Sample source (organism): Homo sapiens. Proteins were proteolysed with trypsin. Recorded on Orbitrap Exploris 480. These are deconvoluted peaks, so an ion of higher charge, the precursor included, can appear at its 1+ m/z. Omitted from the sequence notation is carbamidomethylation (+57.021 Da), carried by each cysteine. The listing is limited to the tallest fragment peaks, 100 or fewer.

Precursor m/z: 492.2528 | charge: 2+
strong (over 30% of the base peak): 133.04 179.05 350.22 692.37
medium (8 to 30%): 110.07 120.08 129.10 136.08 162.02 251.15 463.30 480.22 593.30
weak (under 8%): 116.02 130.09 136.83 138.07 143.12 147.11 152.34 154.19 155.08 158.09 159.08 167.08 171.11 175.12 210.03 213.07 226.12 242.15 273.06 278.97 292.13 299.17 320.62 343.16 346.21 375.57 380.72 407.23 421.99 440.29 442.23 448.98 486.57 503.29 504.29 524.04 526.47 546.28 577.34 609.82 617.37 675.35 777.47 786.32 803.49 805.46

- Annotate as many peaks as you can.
  y1 (179.05), b6 (692.37), b3 (350.22), imm(C(cam)) (133.04), int. HLND (480.22), imm(H) (110.07), int. LH (251.15), b4 (463.30), b5 (577.34), b6-NH3 (675.35), a7 (777.47), int. LND (343.16), b7 (805.46), y2 (292.13)

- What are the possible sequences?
  - VLHLNDIC (99%)

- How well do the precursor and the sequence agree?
  From the calculated m/z, 492.2526, an error of +0.5 ppm follows.

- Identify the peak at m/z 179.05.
  The ion observed at m/z 179.05 is y1. It represents the last residue (C), charge 1+.

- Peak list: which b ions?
  b3, b4, b5, b6 and b7.